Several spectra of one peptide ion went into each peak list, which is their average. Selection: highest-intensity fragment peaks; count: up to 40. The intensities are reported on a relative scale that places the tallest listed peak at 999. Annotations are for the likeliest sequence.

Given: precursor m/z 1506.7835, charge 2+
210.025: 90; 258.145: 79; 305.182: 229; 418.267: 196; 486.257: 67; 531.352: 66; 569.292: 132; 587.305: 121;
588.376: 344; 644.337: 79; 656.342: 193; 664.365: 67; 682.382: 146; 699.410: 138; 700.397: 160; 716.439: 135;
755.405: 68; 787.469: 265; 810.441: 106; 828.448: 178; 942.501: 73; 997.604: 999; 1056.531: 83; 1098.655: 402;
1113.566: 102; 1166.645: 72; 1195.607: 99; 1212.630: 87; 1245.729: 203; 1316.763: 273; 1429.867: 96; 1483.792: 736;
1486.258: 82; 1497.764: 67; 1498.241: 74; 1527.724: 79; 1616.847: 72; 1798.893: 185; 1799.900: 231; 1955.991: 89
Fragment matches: 656.342 [y6]; 755.405 [y7 +V]; 1166.645 [y11]; 828.448 [b9]; 810.441 [b9-H2O]; 1497.764 [precursor-H2O++]; 1498.241 [precursor-NH3++]
Peptide call: AALESTLAAITESLK(mmts)EGDAVQLVGFGTFK (0.60)

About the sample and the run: The material is from Escherichia coli. Fragmentation mode: HCD.